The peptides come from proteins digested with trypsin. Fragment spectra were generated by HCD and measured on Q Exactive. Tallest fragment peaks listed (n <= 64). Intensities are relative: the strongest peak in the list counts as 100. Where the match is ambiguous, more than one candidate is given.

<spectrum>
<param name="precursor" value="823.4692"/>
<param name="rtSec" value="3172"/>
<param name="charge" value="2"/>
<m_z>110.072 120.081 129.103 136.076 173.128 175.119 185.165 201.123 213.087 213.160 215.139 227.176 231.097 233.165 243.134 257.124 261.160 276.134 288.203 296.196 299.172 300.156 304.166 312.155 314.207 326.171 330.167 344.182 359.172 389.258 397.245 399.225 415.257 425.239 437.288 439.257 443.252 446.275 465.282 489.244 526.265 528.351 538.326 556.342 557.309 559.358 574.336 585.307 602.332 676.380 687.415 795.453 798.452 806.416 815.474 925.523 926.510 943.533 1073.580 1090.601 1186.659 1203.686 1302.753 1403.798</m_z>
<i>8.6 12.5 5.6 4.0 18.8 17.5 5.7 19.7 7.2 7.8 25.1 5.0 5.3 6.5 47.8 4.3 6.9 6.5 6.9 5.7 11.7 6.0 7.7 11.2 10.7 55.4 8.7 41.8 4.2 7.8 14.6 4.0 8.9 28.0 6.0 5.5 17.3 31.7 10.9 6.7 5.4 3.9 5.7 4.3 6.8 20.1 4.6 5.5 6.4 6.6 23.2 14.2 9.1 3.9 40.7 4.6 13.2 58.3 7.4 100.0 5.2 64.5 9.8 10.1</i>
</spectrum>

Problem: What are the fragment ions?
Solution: 175.119 = y1 +R, 288.203 = y2 +L, 446.275 = y4 +GT, 559.358 = y5 +L, 687.415 = y6 +Q, 815.474 = y7 +Q, 943.533 = y8 +Q, 1090.601 = y9 +F, 1203.686 = y10 +L, 1302.753 = y11 +V, 1403.798 = y12 +T, 243.134 = b2 +LE, 344.182 = b3 +T, 443.252 = b4 +V, 798.452 = y7-NH3, 925.523 = y8-H2O, 926.510 = y8-NH3, 1073.580 = y9-NH3, 1186.659 = y10-NH3, 326.171 = b3-H2O, 425.239 = b4-H2O, 538.326 = b5-H2O, 215.139 = a2, 415.257 = a4, 173.128 = int. TV-CO, 185.165 = int. VL-CO, 201.123 = int. TV, 213.087 = int. ET-H2O, 213.160 = int. VL, 231.097 = int. ET, 233.165 = int. LF-CO, 257.124 = int. QQ, 261.160 = int. LF, 276.134 = int. FQ, 296.196 = int. TVL-H2O, 299.172 = int. QLG, 312.155 = int. ETV-H2O, 314.207 = int. TVL, 330.167 = int. ETV, 120.081 = Imm-F

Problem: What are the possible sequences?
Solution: LETVLFQQQLGTLR, probability 99%

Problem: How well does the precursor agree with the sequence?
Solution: Compared with the calculated m/z (823.4672), the error amounts to +2.4 ppm.

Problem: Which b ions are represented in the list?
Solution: b2, b3 and b4.